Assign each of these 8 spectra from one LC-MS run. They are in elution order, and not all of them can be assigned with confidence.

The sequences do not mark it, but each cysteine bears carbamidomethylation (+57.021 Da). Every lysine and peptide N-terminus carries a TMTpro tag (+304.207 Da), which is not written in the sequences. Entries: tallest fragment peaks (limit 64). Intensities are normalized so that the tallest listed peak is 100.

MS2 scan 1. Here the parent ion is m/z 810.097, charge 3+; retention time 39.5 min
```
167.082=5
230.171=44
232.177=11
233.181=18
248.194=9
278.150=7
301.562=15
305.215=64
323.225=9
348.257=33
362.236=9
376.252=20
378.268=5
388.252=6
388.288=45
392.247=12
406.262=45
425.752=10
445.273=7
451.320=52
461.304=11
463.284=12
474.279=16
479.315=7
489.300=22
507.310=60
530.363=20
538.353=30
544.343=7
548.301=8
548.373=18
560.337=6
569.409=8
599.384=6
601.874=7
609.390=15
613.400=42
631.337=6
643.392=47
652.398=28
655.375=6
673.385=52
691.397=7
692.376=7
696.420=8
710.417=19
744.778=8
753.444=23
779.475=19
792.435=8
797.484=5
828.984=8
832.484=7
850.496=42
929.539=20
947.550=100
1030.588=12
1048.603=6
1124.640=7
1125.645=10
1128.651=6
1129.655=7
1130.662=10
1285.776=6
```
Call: TTPS(ph)PKT(ph)PPGSASK 98%
Calculated monoisotopic mass: 2427.2633 Da
Backbone bonds with an ion: 9 of 13
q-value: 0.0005
Source protein: Microtubule-associated protein (Mapt, B1AQW2)
Organism: Mus musculus
Peak assignments:
```
167.082=5 [unassigned]
230.171=44 [unassigned]
232.177=11 [unassigned]
233.181=18 [unassigned]
248.194=9 [unassigned]
278.150=7 [unassigned]
301.562=15 [unassigned]
305.215=64 [intact tag]
323.225=9 [unassigned]
348.257=33 [unassigned]
362.236=9 [unassigned]
376.252=20 [unassigned]
378.268=5 [a1]
388.252=6 [unassigned]
388.288=45 [unassigned]
392.247=12 [unassigned]
406.262=45 [b1]
425.752=10 [y6(2+)]
445.273=7 [unassigned]
451.320=52 [y1]
461.304=11 [unassigned]
463.284=12 [unassigned]
474.279=16 [y7(2+)]
479.315=7 [a2]
489.300=22 [b2-18]
507.310=60 [b2]
530.363=20 [internal PK]
538.353=30 [y2]
544.343=7 [unassigned]
548.301=8 [unassigned]
548.373=18 [unassigned]
560.337=6 [unassigned]
569.409=8 [unassigned]
599.384=6 [unassigned]
601.874=7 [b6-98(2+)]
609.390=15 [y3]
613.400=42 [unassigned]
631.337=6 [unassigned]
643.392=47 [unassigned]
652.398=28 [unassigned]
655.375=6 [unassigned]
673.385=52 [b4-98]
691.397=7 [unassigned]
692.376=7 [b7-98(2+)]
696.420=8 [y4]
710.417=19 [unassigned]
744.778=8 [unassigned]
753.444=23 [y5]
779.475=19 [unassigned]
792.435=8 [unassigned]
797.484=5 [unassigned]
828.984=8 [unassigned]
832.484=7 [y6-18]
850.496=42 [y6]
929.539=20 [y7-18]
947.550=100 [y7]
1030.588=12 [y8-98]
1048.603=6 [unassigned]
1124.640=7 [unassigned]
1125.645=10 [unassigned]
1128.651=6 [unassigned]
1129.655=7 [unassigned]
1130.662=10 [unassigned]
1285.776=6 [unassigned]
```

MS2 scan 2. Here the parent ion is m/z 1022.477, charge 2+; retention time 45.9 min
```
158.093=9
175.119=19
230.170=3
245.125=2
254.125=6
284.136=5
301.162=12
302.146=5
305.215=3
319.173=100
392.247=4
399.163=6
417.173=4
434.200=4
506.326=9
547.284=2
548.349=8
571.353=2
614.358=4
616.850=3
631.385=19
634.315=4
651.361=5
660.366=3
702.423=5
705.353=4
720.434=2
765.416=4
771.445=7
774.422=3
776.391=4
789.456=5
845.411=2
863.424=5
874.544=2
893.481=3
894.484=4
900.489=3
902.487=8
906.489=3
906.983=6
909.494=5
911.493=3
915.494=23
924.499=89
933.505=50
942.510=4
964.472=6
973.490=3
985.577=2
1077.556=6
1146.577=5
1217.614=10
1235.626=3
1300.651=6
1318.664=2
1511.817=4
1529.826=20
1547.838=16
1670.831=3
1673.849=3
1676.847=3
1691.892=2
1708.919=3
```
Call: SRT(ph)AS(ph)LTSAASIDGSR 80%; alternatively S(ph)RTAS(ph)LTSAASIDGSR 15%
The peaks do not settle the modification site.
Source protein: Protein NDRG2 (Ndrg2, Q9QYG0)
Organism: Mus musculus
Peak assignments (first sequence):
```
158.093=9 [y1-17]
175.119=19 [y1]
230.170=3 [unassigned]
245.125=2 [y2-17]
254.125=6 [unassigned]
284.136=5 [unassigned]
301.162=12 [y3-18]
302.146=5 [y3-17]
305.215=3 [intact tag]
319.173=100 [y3]
392.247=4 [b1]
399.163=6 [unassigned]
417.173=4 [y4-17]
434.200=4 [y4]
506.326=9 [unassigned]
547.284=2 [y5]
548.349=8 [b2]
571.353=2 [unassigned]
614.358=4 [unassigned]
616.850=3 [unassigned]
631.385=19 [b3-98]
634.315=4 [y6]
651.361=5 [unassigned]
660.366=3 [unassigned]
702.423=5 [b4-98]
705.353=4 [y7]
720.434=2 [unassigned]
765.416=4 [unassigned]
771.445=7 [unassigned]
774.422=3 [unassigned]
776.391=4 [y8]
789.456=5 [unassigned]
845.411=2 [y9-18]
863.424=5 [y9]
874.544=2 [unassigned]
893.481=3 [unassigned]
894.484=4 [unassigned]
900.489=3 [unassigned]
902.487=8 [unassigned]
906.489=3 [unassigned]
906.983=6 [unassigned]
909.494=5 [unassigned]
911.493=3 [unassigned]
915.494=23 [unassigned]
924.499=89 [unassigned]
933.505=50 [unassigned]
942.510=4 [unassigned]
964.472=6 [y10]
973.490=3 [precursor-98(2+)]
985.577=2 [unassigned]
1077.556=6 [y11]
1146.577=5 [y12-98]
1217.614=10 [y13-98]
1235.626=3 [unassigned]
1300.651=6 [unassigned]
1318.664=2 [unassigned]
1511.817=4 [unassigned]
1529.826=20 [unassigned]
1547.838=16 [unassigned]
1670.831=3 [unassigned]
1673.849=3 [unassigned]
1676.847=3 [unassigned]
1691.892=2 [unassigned]
1708.919=3 [unassigned]
```

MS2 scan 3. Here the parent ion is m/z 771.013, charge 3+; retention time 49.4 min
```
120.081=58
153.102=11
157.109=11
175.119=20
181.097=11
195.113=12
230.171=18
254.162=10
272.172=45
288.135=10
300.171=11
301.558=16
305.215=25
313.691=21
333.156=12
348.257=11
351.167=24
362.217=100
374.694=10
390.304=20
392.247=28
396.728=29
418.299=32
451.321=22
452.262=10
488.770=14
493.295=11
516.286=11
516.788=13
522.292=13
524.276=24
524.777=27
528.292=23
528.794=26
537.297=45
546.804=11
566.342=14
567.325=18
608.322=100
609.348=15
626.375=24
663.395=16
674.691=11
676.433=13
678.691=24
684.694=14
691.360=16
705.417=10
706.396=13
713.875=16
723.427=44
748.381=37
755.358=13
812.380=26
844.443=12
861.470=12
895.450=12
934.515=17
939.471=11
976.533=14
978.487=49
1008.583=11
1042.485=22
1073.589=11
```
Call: STDM(ox)GFT(ph)PPSS(ph)PPTRPR 98%
Calculated monoisotopic mass: 2310.0078 Da
Backbone bonds with an ion: 9 of 16
Source protein: Kinesin-like protein KIF21B (Kif21b, Q9QXL1)
Organism: Mus musculus
Peak assignments:
```
120.081=58 [immonium F]
153.102=11 [unassigned]
157.109=11 [y1-18]
175.119=20 [y1]
181.097=11 [unassigned]
195.113=12 [internal PP]
230.171=18 [unassigned]
254.162=10 [y2-18]
272.172=45 [y2]
288.135=10 [unassigned]
300.171=11 [unassigned]
301.558=16 [unassigned]
305.215=25 [intact tag]
313.691=21 [y5(2+)]
333.156=12 [unassigned]
348.257=11 [unassigned]
351.167=24 [unassigned]
362.217=100 [y6(2+)]
374.694=10 [unassigned]
390.304=20 [unassigned]
392.247=28 [b1]
396.728=29 [y7-98(2+)]
418.299=32 [unassigned]
451.321=22 [unassigned]
452.262=10 [internal PPTR]
488.770=14 [y9-98(2+)]
493.295=11 [b2]
516.286=11 [unassigned]
516.788=13 [unassigned]
522.292=13 [unassigned]
524.276=24 [unassigned]
524.777=27 [unassigned]
528.292=23 [unassigned]
528.794=26 [unassigned]
537.297=45 [y10-98(2+)]
546.804=11 [unassigned]
566.342=14 [unassigned]
567.325=18 [unassigned]
608.322=100 [b3]
609.348=15 [y5-17]
626.375=24 [y5]
663.395=16 [unassigned]
674.691=11 [unassigned]
676.433=13 [unassigned]
678.691=24 [unassigned]
684.694=14 [unassigned]
691.360=16 [b4-64]
705.417=10 [y6-18]
706.396=13 [y6-17]
713.875=16 [unassigned]
723.427=44 [y6]
748.381=37 [b5-64]
755.358=13 [b4]
812.380=26 [b5]
844.443=12 [unassigned]
861.470=12 [unassigned]
895.450=12 [b6-64]
934.515=17 [unassigned]
939.471=11 [unassigned]
976.533=14 [y9-98]
978.487=49 [unassigned]
1008.583=11 [unassigned]
1042.485=22 [b7-98]
1073.589=11 [y10-98]
```

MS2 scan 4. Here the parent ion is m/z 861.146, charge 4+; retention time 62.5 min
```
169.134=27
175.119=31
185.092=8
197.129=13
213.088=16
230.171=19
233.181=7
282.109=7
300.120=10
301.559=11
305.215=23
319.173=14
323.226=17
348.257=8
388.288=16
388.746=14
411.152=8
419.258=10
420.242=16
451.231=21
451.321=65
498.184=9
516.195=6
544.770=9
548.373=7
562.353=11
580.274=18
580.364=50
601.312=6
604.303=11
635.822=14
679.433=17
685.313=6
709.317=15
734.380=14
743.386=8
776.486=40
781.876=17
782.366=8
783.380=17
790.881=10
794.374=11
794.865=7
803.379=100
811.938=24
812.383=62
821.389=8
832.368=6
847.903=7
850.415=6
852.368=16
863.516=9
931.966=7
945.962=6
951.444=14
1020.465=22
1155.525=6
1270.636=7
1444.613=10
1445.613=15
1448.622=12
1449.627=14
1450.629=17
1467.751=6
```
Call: DENERAS(ph)LS(ph)PM(ox)DEPVPDSESPVEK 80%; alternatively DENERAS(ph)LSPM(ox)DEPVPDS(ph)ESPVEK 5%
The peaks do not settle the modification site.
Source protein: Microtubule-associated protein 1B (Map1b, P14873)
Organism: Mus musculus
Peak assignments (first sequence):
```
169.134=27 [unassigned]
175.119=31 [unassigned]
185.092=8 [unassigned]
197.129=13 [unassigned]
213.088=16 [unassigned]
230.171=19 [unassigned]
233.181=7 [unassigned]
282.109=7 [internal PDS-18]
300.120=10 [internal PDS]
301.559=11 [unassigned]
305.215=23 [intact tag]
319.173=14 [unassigned]
323.226=17 [unassigned]
348.257=8 [unassigned]
388.288=16 [unassigned]
388.746=14 [y4(2+)]
411.152=8 [unassigned]
419.258=10 [unassigned]
420.242=16 [b1]
451.231=21 [unassigned]
451.321=65 [y1]
498.184=9 [unassigned]
516.195=6 [internal PDSES]
544.770=9 [b7-98(2+)]
548.373=7 [unassigned]
562.353=11 [y2-18]
580.274=18 [unassigned]
580.364=50 [y2]
601.312=6 [b8-98(2+)]
604.303=11 [unassigned]
635.822=14 [unassigned]
679.433=17 [y3]
685.313=6 [unassigned]
709.317=15 [unassigned]
734.380=14 [unassigned]
743.386=8 [unassigned]
776.486=40 [y4]
781.876=17 [unassigned]
782.366=8 [unassigned]
783.380=17 [unassigned]
790.881=10 [unassigned]
794.374=11 [unassigned]
794.865=7 [unassigned]
803.379=100 [unassigned]
811.938=24 [unassigned]
812.383=62 [unassigned]
821.389=8 [unassigned]
832.368=6 [unassigned]
847.903=7 [unassigned]
850.415=6 [unassigned]
852.368=16 [unassigned]
863.516=9 [y5]
931.966=7 [unassigned]
945.962=6 [unassigned]
951.444=14 [unassigned]
1020.465=22 [unassigned]
1155.525=6 [unassigned]
1270.636=7 [unassigned]
1444.613=10 [unassigned]
1445.613=15 [unassigned]
1448.622=12 [unassigned]
1449.627=14 [unassigned]
1450.629=17 [unassigned]
1467.751=6 [unassigned]
```

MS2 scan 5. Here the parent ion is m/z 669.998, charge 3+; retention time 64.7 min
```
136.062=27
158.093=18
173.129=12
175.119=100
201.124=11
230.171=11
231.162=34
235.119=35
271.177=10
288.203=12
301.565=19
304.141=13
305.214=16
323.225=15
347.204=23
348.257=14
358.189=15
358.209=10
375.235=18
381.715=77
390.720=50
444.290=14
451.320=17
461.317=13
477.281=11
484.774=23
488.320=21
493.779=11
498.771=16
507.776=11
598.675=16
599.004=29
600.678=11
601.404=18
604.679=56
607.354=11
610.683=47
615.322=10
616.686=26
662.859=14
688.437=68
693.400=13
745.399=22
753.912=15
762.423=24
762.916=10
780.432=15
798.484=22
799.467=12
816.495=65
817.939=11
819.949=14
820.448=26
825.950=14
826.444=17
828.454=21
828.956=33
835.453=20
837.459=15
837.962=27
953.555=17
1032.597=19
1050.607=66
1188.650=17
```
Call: RYS(ph)S(ph)PHQSLLSIR 99%
Calculated monoisotopic mass: 2006.9665 Da
Backbone bonds with an ion: 10 of 12
Source protein: Sodium channel protein type 1 subunit alpha (Scn1a, A2APX8)
Organism: Mus musculus
Peak assignments:
```
136.062=27 [unassigned]
158.093=18 [y1-17]
173.129=12 [unassigned]
175.119=100 [y1]
201.124=11 [unassigned]
230.171=11 [unassigned]
231.162=34 [b1(2+)]
235.119=35 [unassigned]
271.177=10 [y2-17]
288.203=12 [y2]
301.565=19 [unassigned]
304.141=13 [unassigned]
305.214=16 [intact tag]
323.225=15 [unassigned]
347.204=23 [b3-98(2+)]
348.257=14 [unassigned]
358.189=15 [unassigned]
358.209=10 [y3-17]
375.235=18 [y3]
381.715=77 [unassigned]
390.720=50 [unassigned]
444.290=14 [unassigned]
451.320=17 [unassigned]
461.317=13 [b1]
477.281=11 [y8(2+)]
484.774=23 [unassigned]
488.320=21 [y4]
493.779=11 [unassigned]
498.771=16 [unassigned]
507.776=11 [unassigned]
598.675=16 [unassigned]
599.004=29 [unassigned]
600.678=11 [unassigned]
601.404=18 [y5]
604.679=56 [unassigned]
607.354=11 [b2-17]
610.683=47 [unassigned]
615.322=10 [unassigned]
616.686=26 [unassigned]
662.859=14 [unassigned]
688.437=68 [y6]
693.400=13 [b3-98]
745.399=22 [unassigned]
753.912=15 [unassigned]
762.423=24 [unassigned]
762.916=10 [unassigned]
780.432=15 [unassigned]
798.484=22 [y7-18]
799.467=12 [y7-17]
816.495=65 [y7]
817.939=11 [unassigned]
819.949=14 [unassigned]
820.448=26 [unassigned]
825.950=14 [unassigned]
826.444=17 [unassigned]
828.454=21 [unassigned]
828.956=33 [unassigned]
835.453=20 [unassigned]
837.459=15 [unassigned]
837.962=27 [unassigned]
953.555=17 [y8]
1032.597=19 [y9-18]
1050.607=66 [y9]
1188.650=17 [unassigned]
```

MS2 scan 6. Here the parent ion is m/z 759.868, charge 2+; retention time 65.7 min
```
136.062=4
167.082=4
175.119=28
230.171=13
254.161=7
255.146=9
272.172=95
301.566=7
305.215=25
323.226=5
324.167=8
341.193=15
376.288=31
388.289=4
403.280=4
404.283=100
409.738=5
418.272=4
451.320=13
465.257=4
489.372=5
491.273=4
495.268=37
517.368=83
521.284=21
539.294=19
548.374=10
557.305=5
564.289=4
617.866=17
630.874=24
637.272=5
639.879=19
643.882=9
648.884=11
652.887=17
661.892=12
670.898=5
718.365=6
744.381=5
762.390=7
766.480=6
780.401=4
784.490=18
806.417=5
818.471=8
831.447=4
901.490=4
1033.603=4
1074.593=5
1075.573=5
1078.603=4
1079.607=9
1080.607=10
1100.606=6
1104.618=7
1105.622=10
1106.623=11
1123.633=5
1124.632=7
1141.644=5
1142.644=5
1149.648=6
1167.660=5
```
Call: VLPTS(ph)PTS(ph)PR 90%; alternatively VLPT(ph)SPTS(ph)PR 10%
The peaks do not settle the modification site.
Calculated monoisotopic mass: 1517.7217 Da
Backbone bonds with an ion: 5 of 9
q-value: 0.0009
Source protein: SH3 and multiple ankyrin repeat domains protein 1 (Shank1, D3YZU1)
Organism: Mus musculus
Peak assignments (first sequence):
```
136.062=4 [unassigned]
167.082=4 [unassigned]
175.119=28 [y1]
230.171=13 [unassigned]
254.161=7 [y2-18]
255.146=9 [y2-17]
272.172=95 [y2]
301.566=7 [unassigned]
305.215=25 [intact tag]
323.226=5 [unassigned]
324.167=8 [unassigned]
341.193=15 [y3-98]
376.288=31 [a1]
388.289=4 [unassigned]
403.280=4 [unassigned]
404.283=100 [b1]
409.738=5 [unassigned]
418.272=4 [unassigned]
451.320=13 [unassigned]
465.257=4 [unassigned]
489.372=5 [a2]
491.273=4 [unassigned]
495.268=37 [unassigned]
517.368=83 [b2]
521.284=21 [unassigned]
539.294=19 [y5-98]
548.374=10 [unassigned]
557.305=5 [unassigned]
564.289=4 [unassigned]
617.866=17 [unassigned]
630.874=24 [unassigned]
637.272=5 [y5]
639.879=19 [unassigned]
643.882=9 [unassigned]
648.884=11 [unassigned]
652.887=17 [unassigned]
661.892=12 [unassigned]
670.898=5 [unassigned]
718.365=6 [unassigned]
744.381=5 [unassigned]
762.390=7 [unassigned]
766.480=6 [unassigned]
780.401=4 [unassigned]
784.490=18 [b5-98]
806.417=5 [unassigned]
818.471=8 [unassigned]
831.447=4 [unassigned]
901.490=4 [unassigned]
1033.603=4 [unassigned]
1074.593=5 [unassigned]
1075.573=5 [unassigned]
1078.603=4 [unassigned]
1079.607=9 [unassigned]
1080.607=10 [unassigned]
1100.606=6 [unassigned]
1104.618=7 [unassigned]
1105.622=10 [unassigned]
1106.623=11 [unassigned]
1123.633=5 [unassigned]
1124.632=7 [unassigned]
1141.644=5 [unassigned]
1142.644=5 [unassigned]
1149.648=6 [unassigned]
1167.660=5 [unassigned]
```

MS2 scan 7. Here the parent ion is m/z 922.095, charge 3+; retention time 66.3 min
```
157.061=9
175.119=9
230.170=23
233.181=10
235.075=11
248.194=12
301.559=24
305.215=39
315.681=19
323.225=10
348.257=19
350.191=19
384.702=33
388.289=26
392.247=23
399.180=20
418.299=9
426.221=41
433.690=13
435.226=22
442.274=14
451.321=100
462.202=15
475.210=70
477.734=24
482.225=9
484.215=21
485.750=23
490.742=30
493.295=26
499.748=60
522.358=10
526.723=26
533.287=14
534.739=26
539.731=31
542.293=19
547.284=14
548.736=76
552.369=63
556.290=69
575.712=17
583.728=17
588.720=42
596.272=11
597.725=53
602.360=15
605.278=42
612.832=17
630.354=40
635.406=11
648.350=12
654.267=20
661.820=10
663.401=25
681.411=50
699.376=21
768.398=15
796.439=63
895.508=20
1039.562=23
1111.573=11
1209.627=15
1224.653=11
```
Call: STHS(ph)S(ph)TELLASM(ox)GSVDETK 90%; alternatively STHS(ph)ST(ph)ELLASM(ox)GSVDETK 10%
The peaks do not settle the modification site.
Calculated monoisotopic mass: 2763.2572 Da
Backbone bonds with an ion: 12 of 18
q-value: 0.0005
Source protein: BTB/POZ domain-containing protein 8 (Btbd8, D3YUB6)
Organism: Mus musculus
Peak assignments (first sequence):
```
157.061=9 [unassigned]
175.119=9 [unassigned]
230.170=23 [unassigned]
233.181=10 [unassigned]
235.075=11 [internal SM(ox)]
248.194=12 [unassigned]
301.559=24 [unassigned]
305.215=39 [intact tag]
315.681=19 [b3(2+)]
323.225=10 [unassigned]
348.257=19 [unassigned]
350.191=19 [b4-98(2+)]
384.702=33 [unassigned]
388.289=26 [unassigned]
392.247=23 [b1]
399.180=20 [b4(2+)]
418.299=9 [unassigned]
426.221=41 [unassigned]
433.690=13 [b5-98(2+)]
435.226=22 [unassigned]
442.274=14 [unassigned]
451.321=100 [y1]
462.202=15 [unassigned]
475.210=70 [unassigned]
477.734=24 [unassigned]
482.225=9 [unassigned]
484.215=21 [b6-98(2+)]
485.750=23 [unassigned]
490.742=30 [unassigned]
493.295=26 [b2]
499.748=60 [unassigned]
522.358=10 [unassigned]
526.723=26 [unassigned]
533.287=14 [unassigned]
534.739=26 [unassigned]
539.731=31 [unassigned]
542.293=19 [unassigned]
547.284=14 [unassigned]
548.736=76 [b7-98(2+)]
552.369=63 [y2]
556.290=69 [unassigned]
575.712=17 [unassigned]
583.728=17 [unassigned]
588.720=42 [b7-18(2+)]
596.272=11 [unassigned]
597.725=53 [b7(2+)]
602.360=15 [a3]
605.278=42 [b8-98(2+)]
612.832=17 [unassigned]
630.354=40 [b3]
635.406=11 [unassigned]
648.350=12 [unassigned]
654.267=20 [b8(2+)]
661.820=10 [b9-98(2+)]
663.401=25 [y3-18]
681.411=50 [y3]
699.376=21 [b4-98]
768.398=15 [unassigned]
796.439=63 [y4]
895.508=20 [y5]
1039.562=23 [y7]
1111.573=11 [unassigned]
1209.627=15 [y9-64]
1224.653=11 [unassigned]
```

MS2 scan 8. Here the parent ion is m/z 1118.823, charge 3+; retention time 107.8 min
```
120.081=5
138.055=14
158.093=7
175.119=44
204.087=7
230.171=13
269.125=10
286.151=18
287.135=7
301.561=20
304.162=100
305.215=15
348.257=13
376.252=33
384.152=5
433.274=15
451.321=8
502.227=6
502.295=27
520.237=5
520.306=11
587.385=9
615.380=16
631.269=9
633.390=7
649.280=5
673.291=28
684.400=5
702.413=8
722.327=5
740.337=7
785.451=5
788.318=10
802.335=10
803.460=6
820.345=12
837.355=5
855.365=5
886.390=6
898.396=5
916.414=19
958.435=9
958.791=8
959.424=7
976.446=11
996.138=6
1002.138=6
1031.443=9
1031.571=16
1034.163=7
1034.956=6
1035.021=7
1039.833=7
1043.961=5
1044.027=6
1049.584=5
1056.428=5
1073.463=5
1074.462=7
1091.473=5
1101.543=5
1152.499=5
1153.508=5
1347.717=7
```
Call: AGSIS(ph)TLDS(ph)LDFARYSDDGNRETDER 35%; alternatively AGSIS(ph)TLDSLDFARYS(ph)DDGNRETDER 15%; alternatively AGSIS(ph)TLDSLDFARY(ph)SDDGNRETDER 15%; alternatively AGSIST(ph)LDS(ph)LDFARYSDDGNRETDER 10%
The peaks do not settle the modification site.
Peak assignments (first sequence):
```
120.081=5 [immonium F]
138.055=14 [unassigned]
158.093=7 [y1-17]
175.119=44 [y1]
204.087=7 [unassigned]
230.171=13 [unassigned]
269.125=10 [unassigned]
286.151=18 [y2-18]
287.135=7 [y2-17]
301.561=20 [unassigned]
304.162=100 [y2]
305.215=15 [intact tag]
348.257=13 [a1]
376.252=33 [b1]
384.152=5 [unassigned]
433.274=15 [b2]
451.321=8 [unassigned]
502.227=6 [y4-18]
502.295=27 [b3-18]
520.237=5 [y4]
520.306=11 [b3]
587.385=9 [unassigned]
615.380=16 [b4-18]
631.269=9 [y5-18]
633.390=7 [b4]
649.280=5 [y5]
673.291=28 [unassigned]
684.400=5 [unassigned]
702.413=8 [b5-98]
722.327=5 [unassigned]
740.337=7 [unassigned]
785.451=5 [unassigned]
788.318=10 [unassigned]
802.335=10 [unassigned]
803.460=6 [b6-98]
820.345=12 [unassigned]
837.355=5 [unassigned]
855.365=5 [unassigned]
886.390=6 [unassigned]
898.396=5 [unassigned]
916.414=19 [unassigned]
958.435=9 [y8-18]
958.791=8 [unassigned]
959.424=7 [y8-17]
976.446=11 [y8]
996.138=6 [unassigned]
1002.138=6 [unassigned]
1031.443=9 [unassigned]
1031.571=16 [b8-98]
1034.163=7 [unassigned]
1034.956=6 [unassigned]
1035.021=7 [unassigned]
1039.833=7 [unassigned]
1043.961=5 [unassigned]
1044.027=6 [unassigned]
1049.584=5 [unassigned]
1056.428=5 [unassigned]
1073.463=5 [y9-18]
1074.462=7 [y9-18 13C]
1091.473=5 [y9]
1101.543=5 [unassigned]
1152.499=5 [unassigned]
1153.508=5 [unassigned]
1347.717=7 [unassigned]
```

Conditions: The sample under study is from Mus musculus. The sample: material: brain. Protease for the digest: trypsin. Instrument = Q Exactive HF; fragmentation = HCD.